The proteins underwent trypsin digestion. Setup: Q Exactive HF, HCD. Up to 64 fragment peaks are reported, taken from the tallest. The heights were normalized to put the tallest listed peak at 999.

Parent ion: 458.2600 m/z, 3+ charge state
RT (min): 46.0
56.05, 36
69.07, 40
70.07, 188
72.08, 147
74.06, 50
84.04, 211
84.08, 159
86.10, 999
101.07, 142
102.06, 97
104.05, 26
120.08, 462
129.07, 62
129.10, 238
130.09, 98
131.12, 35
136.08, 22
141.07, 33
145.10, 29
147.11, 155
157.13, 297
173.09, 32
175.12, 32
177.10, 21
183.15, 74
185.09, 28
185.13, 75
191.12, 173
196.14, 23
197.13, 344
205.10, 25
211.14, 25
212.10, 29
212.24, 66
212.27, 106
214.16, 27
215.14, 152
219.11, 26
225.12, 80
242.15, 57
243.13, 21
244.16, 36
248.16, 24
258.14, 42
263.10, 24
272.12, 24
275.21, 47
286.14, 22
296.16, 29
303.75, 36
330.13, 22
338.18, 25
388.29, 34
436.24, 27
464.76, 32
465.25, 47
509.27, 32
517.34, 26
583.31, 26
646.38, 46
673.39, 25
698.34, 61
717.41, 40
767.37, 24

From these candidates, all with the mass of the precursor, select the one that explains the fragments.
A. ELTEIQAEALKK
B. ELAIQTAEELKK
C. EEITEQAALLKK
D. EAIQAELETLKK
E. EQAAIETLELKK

Which one? B, ELAIQTAEELKK.

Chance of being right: 0.99
Fragment assignments: 74.06 y1++ | 84.04 imm. E-H2O | 84.08 imm. K-NH3 | 86.10 imm. L/I | 101.07 imm. Q | 102.06 a1 | 129.10 y1-H2O | 130.09 y1-NH3 | 147.11 y1 | 215.14 a2 | 225.12 b2-H2O | 243.13 b2 | 275.21 y2 | 296.16 b3-H2O | 330.13 AEE internal | 388.29 y3 | 464.76 y8-H2O++ | 465.25 y8-NH3++ | 517.34 y4 | 646.38 y5 | 717.41 y6